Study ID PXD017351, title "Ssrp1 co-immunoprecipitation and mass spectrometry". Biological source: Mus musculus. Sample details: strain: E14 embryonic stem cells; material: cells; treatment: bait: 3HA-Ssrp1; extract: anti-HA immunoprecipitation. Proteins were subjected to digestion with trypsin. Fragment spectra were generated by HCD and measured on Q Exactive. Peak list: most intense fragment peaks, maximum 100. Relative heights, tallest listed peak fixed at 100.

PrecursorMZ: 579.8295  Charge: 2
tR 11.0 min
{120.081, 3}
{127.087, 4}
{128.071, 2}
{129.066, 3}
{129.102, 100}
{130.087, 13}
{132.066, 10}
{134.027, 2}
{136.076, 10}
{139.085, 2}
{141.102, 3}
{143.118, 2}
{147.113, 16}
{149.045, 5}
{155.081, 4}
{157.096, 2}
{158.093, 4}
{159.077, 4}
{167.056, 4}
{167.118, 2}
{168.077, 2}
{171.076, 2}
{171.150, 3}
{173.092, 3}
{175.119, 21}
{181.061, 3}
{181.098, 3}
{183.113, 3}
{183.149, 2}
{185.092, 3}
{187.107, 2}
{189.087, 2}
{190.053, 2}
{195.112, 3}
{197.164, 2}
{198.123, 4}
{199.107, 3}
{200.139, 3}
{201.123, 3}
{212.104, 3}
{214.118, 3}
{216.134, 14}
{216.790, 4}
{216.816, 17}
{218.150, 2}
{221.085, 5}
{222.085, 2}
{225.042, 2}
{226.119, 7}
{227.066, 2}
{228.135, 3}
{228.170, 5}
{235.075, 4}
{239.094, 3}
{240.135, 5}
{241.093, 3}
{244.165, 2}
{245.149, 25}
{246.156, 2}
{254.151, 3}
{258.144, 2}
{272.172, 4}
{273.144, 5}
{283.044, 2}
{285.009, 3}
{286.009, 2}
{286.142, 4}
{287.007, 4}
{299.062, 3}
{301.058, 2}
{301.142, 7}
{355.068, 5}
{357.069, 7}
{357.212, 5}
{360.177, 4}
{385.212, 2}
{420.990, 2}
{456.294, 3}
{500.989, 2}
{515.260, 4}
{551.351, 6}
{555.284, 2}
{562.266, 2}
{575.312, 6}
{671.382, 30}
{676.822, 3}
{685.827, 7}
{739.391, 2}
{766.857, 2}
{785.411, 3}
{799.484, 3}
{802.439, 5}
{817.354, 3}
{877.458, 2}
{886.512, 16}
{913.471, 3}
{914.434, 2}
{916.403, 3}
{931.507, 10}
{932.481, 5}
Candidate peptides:
1. VKENLSNQVK 99%
Mods: none
Formula: C49H87N15O17
Precursor mass error: +3.5 ppm
Matched intensity: 27%
Backbone bonds with an ion: 6 of 9
Neutral mass: 1157.644 Da
Residues whose order the peaks leave open: V1-K2, N4-L5, S6-N7
Fragment annotation:
- y1-H2O, 129.102
- y1-NH3, 130.087
- y1, 147.113
- b2, 228.170
- b3, 357.212
- y5, 575.312
- b7, 785.411
- y7, 802.439
- b8, 913.471